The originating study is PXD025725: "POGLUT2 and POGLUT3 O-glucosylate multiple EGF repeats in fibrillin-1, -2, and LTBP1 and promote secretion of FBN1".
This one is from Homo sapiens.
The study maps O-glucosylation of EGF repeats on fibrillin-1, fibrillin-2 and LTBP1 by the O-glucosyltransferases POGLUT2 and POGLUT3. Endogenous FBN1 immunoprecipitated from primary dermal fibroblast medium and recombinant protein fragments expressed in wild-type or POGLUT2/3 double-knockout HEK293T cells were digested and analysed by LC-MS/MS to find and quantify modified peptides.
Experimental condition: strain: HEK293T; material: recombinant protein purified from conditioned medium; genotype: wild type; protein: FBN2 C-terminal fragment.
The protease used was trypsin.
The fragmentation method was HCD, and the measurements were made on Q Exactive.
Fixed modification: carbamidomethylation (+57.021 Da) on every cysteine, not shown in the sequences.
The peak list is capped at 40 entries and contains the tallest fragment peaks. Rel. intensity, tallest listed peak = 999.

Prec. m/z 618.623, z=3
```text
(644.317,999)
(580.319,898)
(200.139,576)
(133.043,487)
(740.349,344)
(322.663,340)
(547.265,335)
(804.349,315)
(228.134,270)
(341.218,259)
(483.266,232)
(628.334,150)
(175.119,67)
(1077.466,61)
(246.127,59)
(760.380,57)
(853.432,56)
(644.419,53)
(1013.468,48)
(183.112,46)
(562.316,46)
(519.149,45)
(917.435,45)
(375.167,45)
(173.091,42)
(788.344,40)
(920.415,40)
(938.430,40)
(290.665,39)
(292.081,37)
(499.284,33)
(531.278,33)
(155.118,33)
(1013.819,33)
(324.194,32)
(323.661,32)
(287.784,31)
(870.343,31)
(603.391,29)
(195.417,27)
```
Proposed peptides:
* NLIGTFMCICPPGM[+15.9949]AR - 95%
PTMs: oxidation on M14 | Backbone bonds with an ion: 9 of 15 | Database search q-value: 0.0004 | Protein match: Fibrillin-2 (FBN2, P35556) | Residues: 2314-2329 | Protein's organism: Homo sapiens
Peaks accounted for:
```text
(644.317,999) (y6)
(580.319,898) (y6-64)
(200.139,576) (a2)
(133.043,487) (immonium C(cam))
(740.349,344) (y7-64)
(322.663,340) (y6^2)
(547.265,335) (y5)
(804.349,315) (y7)
(228.134,270) (b2)
(341.218,259) (b3)
(483.266,232) (y5-64)
(628.334,150) (?)
(175.119,67) (y1)
(1077.466,61) (y9)
(246.127,59) (?)
(760.380,57) (?)
(853.432,56) (y8-64)
(644.419,53) (?)
(1013.468,48) (y9-64)
(183.112,46) (?)
(562.316,46) (?)
(519.149,45) (?)
(917.435,45) (y8)
(375.167,45) (?)
(173.091,42) (?)
(788.344,40) (?)
(920.415,40) (?)
(938.430,40) (?)
(290.665,39) (y6-64^2)
(292.081,37) (?)
(499.284,33) (b5)
(531.278,33) (?)
(155.118,33) (?)
(1013.819,33) (?)
(324.194,32) (b3-17)
(323.661,32) (?)
(287.784,31) (?)
(870.343,31) (?)
(603.391,29) (?)
(195.417,27) (?)
```